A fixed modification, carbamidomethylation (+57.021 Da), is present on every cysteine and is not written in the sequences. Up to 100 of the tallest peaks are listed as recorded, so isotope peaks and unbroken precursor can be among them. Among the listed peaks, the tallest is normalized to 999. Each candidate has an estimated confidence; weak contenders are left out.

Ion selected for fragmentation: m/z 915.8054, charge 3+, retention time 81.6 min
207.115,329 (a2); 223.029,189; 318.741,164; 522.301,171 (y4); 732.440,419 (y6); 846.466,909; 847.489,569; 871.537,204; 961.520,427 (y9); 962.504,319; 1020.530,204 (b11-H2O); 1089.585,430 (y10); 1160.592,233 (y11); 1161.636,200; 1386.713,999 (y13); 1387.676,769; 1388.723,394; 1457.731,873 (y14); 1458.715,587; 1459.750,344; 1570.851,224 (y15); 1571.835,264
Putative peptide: FSGGTYGLVVGHIAPEAQDGGPIAYLR
Reliability: 0.90
Other contenders: nothing close
Molecular formula: C125H189N33O37; Mass error: +0.8 ppm; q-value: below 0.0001; Species: Streptococcus pneumoniae; Measured neutral mass: 2744.394 Da; Order not fixed by the main ion series: F1-H12, P15-E16, D19-G21, P22-I23, A24-R27

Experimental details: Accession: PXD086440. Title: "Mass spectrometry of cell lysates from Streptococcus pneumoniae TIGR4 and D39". Species listed for the study: Streptococcus pneumoniae TIGR4 and Streptococcus pneumoniae D39. Sample conditions: strain: D39; genotype: wild type; material: cell lysate; extract: size-exclusion fractions 4-5, >10 kDa, SDS-PAGE band. Proteolysis: trypsin. The measurements were made on Q Exactive HF.